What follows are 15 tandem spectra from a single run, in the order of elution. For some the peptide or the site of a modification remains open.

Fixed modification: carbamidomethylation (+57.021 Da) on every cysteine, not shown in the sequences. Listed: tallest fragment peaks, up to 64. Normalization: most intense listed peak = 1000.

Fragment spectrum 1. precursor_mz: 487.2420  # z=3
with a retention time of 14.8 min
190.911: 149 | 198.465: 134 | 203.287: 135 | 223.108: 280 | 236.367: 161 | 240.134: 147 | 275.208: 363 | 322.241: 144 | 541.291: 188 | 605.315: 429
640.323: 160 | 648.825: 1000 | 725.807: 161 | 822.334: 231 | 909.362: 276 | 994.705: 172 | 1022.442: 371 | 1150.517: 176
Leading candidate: YSEDRYEEIKK (high)
Theoretical neutral mass: 1458.6991 Da | Explained intensity: 48% | Measured neutral mass: 1458.704 Da | Order taken from the database: E3-I9
Annotated peaks: [(223.108, "a2"), (275.208, "y2"), (605.315, "y9^2"), (640.323, "y10-NH3^2"), (648.825, "y10^2")]

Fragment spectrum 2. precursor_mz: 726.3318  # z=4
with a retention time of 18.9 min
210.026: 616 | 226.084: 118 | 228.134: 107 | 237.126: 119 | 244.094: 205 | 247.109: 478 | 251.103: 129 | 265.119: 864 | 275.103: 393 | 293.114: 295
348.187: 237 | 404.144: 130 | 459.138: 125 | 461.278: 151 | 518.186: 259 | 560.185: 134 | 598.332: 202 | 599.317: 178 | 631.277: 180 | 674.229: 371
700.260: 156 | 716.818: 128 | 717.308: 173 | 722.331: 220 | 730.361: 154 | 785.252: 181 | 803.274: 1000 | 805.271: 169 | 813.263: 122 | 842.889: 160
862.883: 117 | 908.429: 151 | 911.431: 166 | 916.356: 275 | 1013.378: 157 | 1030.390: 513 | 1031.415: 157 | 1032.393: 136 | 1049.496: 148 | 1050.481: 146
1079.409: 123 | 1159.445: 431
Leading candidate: KQNVEMNDQMDEQKEDDNIHISNK (high)
Theoretical neutral mass: 2901.2869 Da | Explained intensity: 12% | Measured neutral mass: 2901.298 Da | Order taken from the database: K1-E5, N7-Q9, D11-I19, S22-K24
Annotated peaks: [(348.187, "y3"), (461.278, "y4"), (598.332, "y5"), (599.317, "b5"), (730.361, "b6"), (842.889, "y14^2"), (908.429, "y15^2")]

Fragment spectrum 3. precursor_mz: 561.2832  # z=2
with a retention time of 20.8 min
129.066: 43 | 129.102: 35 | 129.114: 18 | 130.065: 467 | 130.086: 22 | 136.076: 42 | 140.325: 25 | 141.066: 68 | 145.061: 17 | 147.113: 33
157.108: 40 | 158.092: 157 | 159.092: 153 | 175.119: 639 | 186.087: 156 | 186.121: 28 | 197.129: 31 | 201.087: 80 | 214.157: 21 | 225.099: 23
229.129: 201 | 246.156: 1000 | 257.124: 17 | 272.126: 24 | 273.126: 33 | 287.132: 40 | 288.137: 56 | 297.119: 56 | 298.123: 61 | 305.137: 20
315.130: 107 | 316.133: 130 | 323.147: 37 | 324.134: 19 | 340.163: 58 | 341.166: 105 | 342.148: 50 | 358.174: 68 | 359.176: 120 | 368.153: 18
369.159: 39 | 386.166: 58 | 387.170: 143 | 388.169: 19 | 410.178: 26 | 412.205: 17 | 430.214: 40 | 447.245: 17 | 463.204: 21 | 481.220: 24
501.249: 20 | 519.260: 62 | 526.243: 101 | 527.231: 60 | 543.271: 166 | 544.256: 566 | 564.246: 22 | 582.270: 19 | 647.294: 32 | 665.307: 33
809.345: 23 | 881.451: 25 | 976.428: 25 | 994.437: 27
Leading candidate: none found
Measured neutral mass: 1120.552 Da

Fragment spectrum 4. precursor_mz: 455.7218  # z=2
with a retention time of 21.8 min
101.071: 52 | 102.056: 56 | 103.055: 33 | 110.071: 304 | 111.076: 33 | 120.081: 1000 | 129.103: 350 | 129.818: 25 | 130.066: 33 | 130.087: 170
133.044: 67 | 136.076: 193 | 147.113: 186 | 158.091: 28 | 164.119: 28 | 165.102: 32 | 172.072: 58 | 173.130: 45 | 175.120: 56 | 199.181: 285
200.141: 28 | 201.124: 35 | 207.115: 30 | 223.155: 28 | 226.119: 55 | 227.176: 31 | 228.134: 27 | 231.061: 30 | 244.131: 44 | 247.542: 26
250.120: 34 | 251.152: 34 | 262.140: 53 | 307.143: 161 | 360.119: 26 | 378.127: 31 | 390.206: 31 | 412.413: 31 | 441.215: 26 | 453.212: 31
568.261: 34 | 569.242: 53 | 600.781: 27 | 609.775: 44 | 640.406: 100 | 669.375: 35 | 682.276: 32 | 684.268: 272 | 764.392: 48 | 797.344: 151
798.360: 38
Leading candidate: IIDDFCK (moderate)
Measured neutral mass: 909.429 Da
Annotated peaks: [(120.081, "immonium F"), (129.103, "y1-H2O"), (130.087, "y1-NH3"), (133.044, "immonium C(cam)"), (147.113, "y1"), (199.181, "a2"), (227.176, "b2"), (231.061, "int. DD"), (307.143, "y2"), (378.127, "int. DDF"), (569.242, "y4"), (684.268, "y5"), (797.344, "y6")]

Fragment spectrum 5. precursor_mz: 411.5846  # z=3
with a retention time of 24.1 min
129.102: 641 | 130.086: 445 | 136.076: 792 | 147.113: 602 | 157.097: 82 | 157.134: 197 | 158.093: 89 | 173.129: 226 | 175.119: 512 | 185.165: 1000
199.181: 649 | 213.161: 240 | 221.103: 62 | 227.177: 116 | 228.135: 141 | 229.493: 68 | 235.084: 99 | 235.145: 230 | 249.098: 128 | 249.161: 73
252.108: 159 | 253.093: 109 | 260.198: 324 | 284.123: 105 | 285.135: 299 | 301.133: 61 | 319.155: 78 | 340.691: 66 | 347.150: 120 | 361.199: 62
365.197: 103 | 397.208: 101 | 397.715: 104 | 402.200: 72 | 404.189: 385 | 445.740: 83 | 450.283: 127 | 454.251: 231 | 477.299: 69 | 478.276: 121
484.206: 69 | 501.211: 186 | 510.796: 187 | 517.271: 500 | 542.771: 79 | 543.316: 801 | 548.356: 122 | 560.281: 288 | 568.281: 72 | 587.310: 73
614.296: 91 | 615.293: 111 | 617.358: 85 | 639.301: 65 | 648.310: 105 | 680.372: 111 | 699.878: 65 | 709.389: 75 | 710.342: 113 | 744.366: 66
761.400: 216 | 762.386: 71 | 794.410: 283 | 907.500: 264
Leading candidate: no confident match
Measured neutral mass: 1231.732 Da

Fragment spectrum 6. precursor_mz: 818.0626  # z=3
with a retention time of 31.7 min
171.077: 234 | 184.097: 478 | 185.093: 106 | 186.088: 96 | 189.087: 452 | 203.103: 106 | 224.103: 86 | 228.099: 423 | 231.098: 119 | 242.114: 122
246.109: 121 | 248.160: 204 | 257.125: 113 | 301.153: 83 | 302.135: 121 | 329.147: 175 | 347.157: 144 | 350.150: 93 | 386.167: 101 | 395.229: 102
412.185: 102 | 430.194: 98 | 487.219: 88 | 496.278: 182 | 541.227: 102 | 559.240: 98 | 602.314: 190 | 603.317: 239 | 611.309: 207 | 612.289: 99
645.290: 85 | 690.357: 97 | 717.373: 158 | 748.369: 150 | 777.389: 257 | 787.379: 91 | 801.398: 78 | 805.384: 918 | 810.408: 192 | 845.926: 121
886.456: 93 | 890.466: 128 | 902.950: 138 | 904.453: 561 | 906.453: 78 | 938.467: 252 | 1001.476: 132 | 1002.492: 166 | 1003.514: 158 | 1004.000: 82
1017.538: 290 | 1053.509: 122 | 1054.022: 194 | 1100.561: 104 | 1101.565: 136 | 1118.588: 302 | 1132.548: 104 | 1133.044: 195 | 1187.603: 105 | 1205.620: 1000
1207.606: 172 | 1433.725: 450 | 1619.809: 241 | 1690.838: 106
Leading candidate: no peptide assigned
Measured neutral mass: 2451.166 Da

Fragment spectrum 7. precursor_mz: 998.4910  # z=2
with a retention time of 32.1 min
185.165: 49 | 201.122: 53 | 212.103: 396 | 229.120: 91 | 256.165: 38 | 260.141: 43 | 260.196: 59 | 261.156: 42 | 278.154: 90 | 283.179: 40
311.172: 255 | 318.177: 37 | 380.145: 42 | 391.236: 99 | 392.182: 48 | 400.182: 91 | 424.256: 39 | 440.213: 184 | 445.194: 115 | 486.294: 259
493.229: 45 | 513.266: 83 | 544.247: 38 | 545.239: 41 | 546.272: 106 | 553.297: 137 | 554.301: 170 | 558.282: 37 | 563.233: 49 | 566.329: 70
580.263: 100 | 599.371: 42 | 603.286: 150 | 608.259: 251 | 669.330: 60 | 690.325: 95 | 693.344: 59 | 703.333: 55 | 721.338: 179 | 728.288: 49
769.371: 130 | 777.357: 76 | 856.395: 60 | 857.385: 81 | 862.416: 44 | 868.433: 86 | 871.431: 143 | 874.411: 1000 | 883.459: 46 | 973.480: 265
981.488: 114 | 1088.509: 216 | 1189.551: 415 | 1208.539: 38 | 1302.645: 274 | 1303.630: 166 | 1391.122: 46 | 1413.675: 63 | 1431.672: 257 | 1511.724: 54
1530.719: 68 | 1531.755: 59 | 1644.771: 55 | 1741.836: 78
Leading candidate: unknown
Measured neutral mass: 1994.967 Da

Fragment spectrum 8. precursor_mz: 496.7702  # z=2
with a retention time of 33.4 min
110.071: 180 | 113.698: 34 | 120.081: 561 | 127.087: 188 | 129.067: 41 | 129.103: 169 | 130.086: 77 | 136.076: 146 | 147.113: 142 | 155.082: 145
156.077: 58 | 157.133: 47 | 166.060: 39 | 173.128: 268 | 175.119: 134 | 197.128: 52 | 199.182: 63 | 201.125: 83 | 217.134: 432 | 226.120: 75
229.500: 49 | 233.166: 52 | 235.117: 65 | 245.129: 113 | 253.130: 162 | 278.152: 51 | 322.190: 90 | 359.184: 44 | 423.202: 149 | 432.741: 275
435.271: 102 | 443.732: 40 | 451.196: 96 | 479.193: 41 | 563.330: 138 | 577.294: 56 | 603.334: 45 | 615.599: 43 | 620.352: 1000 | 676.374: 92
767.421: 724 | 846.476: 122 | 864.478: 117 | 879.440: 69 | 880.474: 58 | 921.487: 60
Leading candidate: AGPFGQLFR (high)
Theoretical neutral mass: 991.5240 Da | Explained intensity: 62% | Measured neutral mass: 991.526 Da | Order taken from the database: none
Annotated peaks: [(120.081, "immonium F"), (127.087, "int. GP-CO"), (129.067, "b2"), (155.082, "int. GP"), (175.119, "y1"), (217.134, "int. PF-CO"), (226.120, "b3"), (245.129, "int. PF"), (322.190, "y2"), (432.741, "y7^2"), (435.271, "y3"), (563.330, "y4"), (603.334, "y5-NH3"), (620.352, "y5"), (767.421, "y6"), (864.478, "y7"), (921.487, "y8")]

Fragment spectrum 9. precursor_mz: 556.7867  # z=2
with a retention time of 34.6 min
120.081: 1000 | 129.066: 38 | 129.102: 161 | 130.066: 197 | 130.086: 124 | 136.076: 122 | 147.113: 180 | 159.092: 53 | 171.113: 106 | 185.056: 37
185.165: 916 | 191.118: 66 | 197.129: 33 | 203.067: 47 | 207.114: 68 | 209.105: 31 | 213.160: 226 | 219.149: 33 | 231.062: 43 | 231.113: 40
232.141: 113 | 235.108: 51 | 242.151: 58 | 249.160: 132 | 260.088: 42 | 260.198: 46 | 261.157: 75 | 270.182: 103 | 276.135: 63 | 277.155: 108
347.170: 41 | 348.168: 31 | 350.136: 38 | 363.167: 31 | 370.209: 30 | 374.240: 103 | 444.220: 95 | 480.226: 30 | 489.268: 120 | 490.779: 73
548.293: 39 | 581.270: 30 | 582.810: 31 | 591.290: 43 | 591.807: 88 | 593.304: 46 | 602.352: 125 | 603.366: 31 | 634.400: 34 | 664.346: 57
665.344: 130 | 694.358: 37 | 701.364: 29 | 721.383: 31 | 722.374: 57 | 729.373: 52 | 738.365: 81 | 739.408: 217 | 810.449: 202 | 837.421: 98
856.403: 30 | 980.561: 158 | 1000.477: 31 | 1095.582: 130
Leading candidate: DDTFLFLNK (moderate)
Measured neutral mass: 1111.559 Da
Annotated peaks: [(120.081, "immonium F"), (129.102, "y1-H2O"), (130.086, "y1-NH3"), (147.113, "y1"), (203.067, "a2"), (231.062, "b2"), (261.157, "y2"), (374.240, "y3"), (634.400, "y5")]

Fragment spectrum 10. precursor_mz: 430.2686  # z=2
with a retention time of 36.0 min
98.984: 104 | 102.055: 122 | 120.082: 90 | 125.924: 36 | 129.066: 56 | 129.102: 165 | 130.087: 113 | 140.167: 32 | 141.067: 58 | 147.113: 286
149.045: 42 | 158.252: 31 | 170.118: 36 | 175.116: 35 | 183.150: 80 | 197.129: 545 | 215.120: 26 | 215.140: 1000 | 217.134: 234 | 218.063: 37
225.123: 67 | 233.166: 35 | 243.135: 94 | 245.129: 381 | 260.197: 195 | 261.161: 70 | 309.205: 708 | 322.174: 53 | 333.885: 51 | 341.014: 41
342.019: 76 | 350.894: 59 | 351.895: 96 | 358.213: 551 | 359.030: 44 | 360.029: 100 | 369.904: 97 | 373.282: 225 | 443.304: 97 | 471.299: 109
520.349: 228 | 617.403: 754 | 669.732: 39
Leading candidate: ELPFLLK (high)
Theoretical neutral mass: 858.5215 Da | Explained intensity: 75% | Measured neutral mass: 858.523 Da | Order taken from the database: E1-L2
Annotated peaks: [(102.055, "a1"), (120.082, "immonium F"), (129.102, "y1-H2O"), (130.087, "y1-NH3"), (147.113, "y1"), (215.140, "a2"), (217.134, "int. PF-CO"), (225.123, "b2-H2O"), (233.166, "int. FL-CO"), (243.135, "b2"), (245.129, "int. PF"), (260.197, "y2"), (261.161, "int. FL"), (309.205, "y5^2"), (322.174, "b3-H2O"), (358.213, "int. LPF"), (373.282, "y3"), (471.299, "int. LPFL"), (520.349, "y4"), (617.403, "y5")]

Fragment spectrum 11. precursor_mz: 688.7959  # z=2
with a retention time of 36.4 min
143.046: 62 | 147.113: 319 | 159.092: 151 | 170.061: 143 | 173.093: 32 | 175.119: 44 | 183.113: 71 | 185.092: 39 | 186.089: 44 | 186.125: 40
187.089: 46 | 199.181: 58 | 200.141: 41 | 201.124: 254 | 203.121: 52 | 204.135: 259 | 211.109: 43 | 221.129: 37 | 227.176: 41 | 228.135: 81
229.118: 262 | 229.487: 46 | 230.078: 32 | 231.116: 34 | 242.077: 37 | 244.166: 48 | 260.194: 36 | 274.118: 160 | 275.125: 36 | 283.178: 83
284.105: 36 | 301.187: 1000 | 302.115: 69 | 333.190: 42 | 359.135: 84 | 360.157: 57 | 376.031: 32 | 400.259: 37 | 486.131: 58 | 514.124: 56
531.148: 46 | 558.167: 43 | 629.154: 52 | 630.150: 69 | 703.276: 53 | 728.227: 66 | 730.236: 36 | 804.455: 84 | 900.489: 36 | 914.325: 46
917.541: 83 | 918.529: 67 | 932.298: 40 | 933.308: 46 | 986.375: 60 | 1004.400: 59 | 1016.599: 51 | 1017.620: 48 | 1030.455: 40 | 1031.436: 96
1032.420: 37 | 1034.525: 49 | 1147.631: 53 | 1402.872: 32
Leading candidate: not identified
Measured neutral mass: 1375.577 Da

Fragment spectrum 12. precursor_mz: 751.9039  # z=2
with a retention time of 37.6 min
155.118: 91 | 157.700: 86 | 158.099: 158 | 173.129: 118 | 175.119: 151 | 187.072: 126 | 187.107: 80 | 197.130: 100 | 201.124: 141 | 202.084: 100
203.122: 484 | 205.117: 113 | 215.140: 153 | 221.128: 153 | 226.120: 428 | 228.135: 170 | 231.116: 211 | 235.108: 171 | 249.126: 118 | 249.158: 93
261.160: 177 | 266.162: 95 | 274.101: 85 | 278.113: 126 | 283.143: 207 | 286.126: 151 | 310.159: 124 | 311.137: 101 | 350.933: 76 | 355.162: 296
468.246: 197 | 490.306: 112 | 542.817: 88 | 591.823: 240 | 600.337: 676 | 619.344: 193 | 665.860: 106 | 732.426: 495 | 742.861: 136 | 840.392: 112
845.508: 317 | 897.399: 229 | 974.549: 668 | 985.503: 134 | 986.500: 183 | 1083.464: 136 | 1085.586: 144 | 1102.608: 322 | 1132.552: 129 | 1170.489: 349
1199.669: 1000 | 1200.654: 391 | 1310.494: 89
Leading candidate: not identified
Measured neutral mass: 1501.793 Da

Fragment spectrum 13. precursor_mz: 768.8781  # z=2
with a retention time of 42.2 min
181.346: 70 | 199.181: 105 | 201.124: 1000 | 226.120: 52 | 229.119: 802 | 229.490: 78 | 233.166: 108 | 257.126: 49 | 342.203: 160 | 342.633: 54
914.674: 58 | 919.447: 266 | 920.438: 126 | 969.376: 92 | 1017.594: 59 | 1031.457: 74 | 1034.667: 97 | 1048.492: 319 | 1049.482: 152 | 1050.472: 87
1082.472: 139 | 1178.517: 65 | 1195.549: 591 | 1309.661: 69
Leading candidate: DIIIGYDNLEEDK (low); DIILGYDNLEEDK (low)
Leucine and isoleucine cannot be told apart here.
Measured neutral mass: 1535.742 Da
Annotated peaks for the leading candidate: [(201.124, "a2"), (229.119, "b2"), (342.203, "b3"), (1082.472, "y9"), (1178.517, "y10-NH3"), (1195.549, "y10")]

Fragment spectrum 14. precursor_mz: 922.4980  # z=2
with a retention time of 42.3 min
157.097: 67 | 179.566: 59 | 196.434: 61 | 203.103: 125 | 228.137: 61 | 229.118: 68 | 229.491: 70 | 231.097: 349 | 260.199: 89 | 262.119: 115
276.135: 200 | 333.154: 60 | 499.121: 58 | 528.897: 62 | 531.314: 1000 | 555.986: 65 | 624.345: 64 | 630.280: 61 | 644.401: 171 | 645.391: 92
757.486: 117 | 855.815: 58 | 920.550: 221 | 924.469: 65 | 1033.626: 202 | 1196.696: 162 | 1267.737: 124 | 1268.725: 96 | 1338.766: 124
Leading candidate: unknown
Measured neutral mass: 1842.981 Da

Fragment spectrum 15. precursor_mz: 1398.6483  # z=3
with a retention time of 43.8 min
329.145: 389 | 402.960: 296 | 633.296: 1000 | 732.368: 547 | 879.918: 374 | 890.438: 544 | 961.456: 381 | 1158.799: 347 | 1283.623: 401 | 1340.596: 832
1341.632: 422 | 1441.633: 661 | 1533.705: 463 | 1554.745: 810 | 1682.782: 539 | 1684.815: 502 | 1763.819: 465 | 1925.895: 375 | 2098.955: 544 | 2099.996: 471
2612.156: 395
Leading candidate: unidentified
Measured neutral mass: 4192.923 Da

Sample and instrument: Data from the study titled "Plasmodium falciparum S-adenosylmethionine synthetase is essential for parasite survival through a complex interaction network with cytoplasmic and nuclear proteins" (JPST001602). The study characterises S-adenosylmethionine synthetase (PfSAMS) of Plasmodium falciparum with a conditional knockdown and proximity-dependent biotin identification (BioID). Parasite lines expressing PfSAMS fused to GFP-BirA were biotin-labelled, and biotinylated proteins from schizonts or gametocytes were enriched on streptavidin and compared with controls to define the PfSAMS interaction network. The proteins underwent trypsin digestion. The experiment used HCD for fragmentation.